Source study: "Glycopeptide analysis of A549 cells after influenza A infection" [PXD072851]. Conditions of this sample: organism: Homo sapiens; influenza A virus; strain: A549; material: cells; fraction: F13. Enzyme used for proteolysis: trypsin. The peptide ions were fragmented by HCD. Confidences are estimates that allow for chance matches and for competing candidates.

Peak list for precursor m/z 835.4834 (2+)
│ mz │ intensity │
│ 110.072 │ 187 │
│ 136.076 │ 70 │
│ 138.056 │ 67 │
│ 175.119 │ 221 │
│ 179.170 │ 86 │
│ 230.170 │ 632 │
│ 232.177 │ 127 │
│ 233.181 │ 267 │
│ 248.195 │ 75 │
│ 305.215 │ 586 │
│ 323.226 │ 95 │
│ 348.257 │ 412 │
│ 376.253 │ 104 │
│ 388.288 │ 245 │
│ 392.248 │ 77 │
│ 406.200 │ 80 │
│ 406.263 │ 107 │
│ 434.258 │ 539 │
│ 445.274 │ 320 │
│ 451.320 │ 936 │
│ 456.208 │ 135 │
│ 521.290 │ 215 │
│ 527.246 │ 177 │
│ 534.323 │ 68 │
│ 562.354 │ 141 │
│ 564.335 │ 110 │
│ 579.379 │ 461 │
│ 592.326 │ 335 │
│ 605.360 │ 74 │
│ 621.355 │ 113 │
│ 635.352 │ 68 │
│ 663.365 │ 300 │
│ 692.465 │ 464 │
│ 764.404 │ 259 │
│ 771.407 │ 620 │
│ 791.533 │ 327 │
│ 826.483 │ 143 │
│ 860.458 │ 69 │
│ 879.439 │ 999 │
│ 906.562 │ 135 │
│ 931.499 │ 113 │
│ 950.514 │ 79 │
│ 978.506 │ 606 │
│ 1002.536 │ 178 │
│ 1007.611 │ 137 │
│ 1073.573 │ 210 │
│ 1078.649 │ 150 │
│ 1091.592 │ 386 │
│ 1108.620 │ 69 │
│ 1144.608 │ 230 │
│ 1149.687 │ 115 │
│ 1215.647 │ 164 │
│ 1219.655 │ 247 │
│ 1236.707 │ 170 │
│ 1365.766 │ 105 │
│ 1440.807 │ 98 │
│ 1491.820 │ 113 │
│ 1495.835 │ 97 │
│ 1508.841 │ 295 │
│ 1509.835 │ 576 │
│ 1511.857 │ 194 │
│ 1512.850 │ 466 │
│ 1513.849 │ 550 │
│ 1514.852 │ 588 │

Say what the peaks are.
305.215,cleaved tag
406.263,a1
434.258,b1
445.274,y5-NH3(2+)
451.320,y1
521.290,b2
562.354,y2-NH3
564.335,a3
579.379,y2
592.326,b3
663.365,b4
692.465,y3
791.533,y4
826.483,precursor-H2O(2+)
879.439,b6
906.562,y5
950.514,a7
978.506,b7
1007.611,y6
1073.573,b8-H2O
1078.649,y7
1091.592,b8
1149.687,y8
1219.655,b9
1236.707,y9

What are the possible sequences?
1) [+304.2071]-ESAATDVLQK[+304.2071] | 99%

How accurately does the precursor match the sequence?
The error is -1.3 ppm, given a calculated m/z of 835.4844.

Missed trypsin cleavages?
Count: 0.